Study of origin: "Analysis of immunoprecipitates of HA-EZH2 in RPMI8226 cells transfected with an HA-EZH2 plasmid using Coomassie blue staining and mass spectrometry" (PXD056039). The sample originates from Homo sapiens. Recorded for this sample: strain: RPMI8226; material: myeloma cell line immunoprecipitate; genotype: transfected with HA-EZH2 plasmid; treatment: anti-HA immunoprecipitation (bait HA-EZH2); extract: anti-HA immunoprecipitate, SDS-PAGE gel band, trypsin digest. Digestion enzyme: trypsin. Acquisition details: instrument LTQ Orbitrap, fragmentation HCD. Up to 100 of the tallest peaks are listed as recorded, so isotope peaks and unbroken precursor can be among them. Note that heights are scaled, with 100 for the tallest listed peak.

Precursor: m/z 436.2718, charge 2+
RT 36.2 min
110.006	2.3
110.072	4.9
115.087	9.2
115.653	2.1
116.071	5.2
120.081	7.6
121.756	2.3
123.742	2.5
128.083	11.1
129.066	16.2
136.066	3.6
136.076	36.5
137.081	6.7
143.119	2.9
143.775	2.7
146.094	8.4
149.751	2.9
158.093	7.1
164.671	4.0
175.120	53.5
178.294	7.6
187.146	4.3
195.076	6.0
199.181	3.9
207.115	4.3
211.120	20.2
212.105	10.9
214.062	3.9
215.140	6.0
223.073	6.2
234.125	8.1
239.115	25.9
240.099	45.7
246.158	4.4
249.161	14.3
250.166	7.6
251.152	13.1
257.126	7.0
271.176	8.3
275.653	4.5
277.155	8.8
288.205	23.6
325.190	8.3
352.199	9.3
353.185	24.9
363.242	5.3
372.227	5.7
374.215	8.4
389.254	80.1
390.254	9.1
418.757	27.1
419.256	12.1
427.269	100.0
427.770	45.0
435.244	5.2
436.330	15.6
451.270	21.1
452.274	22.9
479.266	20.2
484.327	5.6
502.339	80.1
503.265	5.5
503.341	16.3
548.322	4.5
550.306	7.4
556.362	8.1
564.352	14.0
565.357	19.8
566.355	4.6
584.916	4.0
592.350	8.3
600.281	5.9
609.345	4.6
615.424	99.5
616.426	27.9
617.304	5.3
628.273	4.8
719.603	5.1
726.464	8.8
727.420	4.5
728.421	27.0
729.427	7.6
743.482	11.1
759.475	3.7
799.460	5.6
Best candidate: QQLLTLR (confidence 99%)
Modified residues: none
Molecular formula: C38H70N12O11
Cleavages seen: 6 of 6
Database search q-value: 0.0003
Residues whose order the peaks leave open: none
Ions assigned: 427.269 (p-H2O^2), 615.424 (y5), 389.254 (y3), 502.339 (y4), 175.120 (y1), 240.099 (b2-NH3), 427.770 (p-H2O^2 isotope), 616.426 (y5 isotope), 239.115 (b2-H2O), 353.185 (b3-NH3), 288.205 (y2), 503.341 (y4 isotope), 743.482 (y6), 352.199 (b3-H2O), 390.254 (y3 isotope), 271.176 (y2-NH3), 158.093 (y1-NH3), 257.126 (b2), 215.140 (LT internal), 372.227 (y3-NH3), 484.327 (y4-H2O), 363.242 (y6-H2O^2), 187.146 (LT-CO internal)